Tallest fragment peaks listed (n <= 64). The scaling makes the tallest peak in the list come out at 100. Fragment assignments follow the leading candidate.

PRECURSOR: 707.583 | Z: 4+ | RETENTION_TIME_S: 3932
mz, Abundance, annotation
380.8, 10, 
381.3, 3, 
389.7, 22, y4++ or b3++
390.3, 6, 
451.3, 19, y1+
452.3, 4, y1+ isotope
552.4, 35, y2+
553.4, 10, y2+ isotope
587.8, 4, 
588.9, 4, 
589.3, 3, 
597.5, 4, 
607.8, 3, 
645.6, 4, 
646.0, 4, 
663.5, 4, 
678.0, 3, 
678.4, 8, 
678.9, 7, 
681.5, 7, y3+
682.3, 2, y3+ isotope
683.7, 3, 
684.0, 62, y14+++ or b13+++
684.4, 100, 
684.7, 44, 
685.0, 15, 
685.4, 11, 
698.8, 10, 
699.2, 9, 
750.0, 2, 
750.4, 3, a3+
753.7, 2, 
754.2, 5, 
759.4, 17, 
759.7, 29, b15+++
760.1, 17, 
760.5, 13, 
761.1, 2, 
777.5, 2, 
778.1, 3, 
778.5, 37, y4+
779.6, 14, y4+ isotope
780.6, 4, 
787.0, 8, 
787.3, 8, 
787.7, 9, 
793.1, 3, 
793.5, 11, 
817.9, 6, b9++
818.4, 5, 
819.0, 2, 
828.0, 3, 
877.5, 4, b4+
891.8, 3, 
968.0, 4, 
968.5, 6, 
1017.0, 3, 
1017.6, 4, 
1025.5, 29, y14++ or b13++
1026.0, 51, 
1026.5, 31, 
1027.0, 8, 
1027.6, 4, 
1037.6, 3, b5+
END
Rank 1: (tmtpro)-YFYVC(cam)HYC(cam)HEGNDPETK(tmtpro)
Probability correct: 99%
Lower-ranked matches: none
Calculated monoisotopic mass: 2826.3027 Da
Matched intensity: 37%
Source protein: Cysteine-rich secretory protein 1 (CRISP1, Q9XSD3)
Position in protein: 169-185
Organism: Macaca mulatta
Precursor neutral mass: 2826.303 Da

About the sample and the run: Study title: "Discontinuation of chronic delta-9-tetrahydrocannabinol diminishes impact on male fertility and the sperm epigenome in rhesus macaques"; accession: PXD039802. Organism: Macaca mulatta. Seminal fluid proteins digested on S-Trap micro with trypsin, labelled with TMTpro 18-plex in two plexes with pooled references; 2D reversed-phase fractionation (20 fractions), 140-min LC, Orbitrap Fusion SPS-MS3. The sample: run type: fraction series; material: seminal fluid; mixed conditions: pre-THC, moderate THC, heavy THC and post-discontinuation samples plus pooled reference. Peptides were generated by digestion with trypsin. Analysis was carried out on Orbitrap Fusion. Fragment m/z values are accurate only to about 0.5.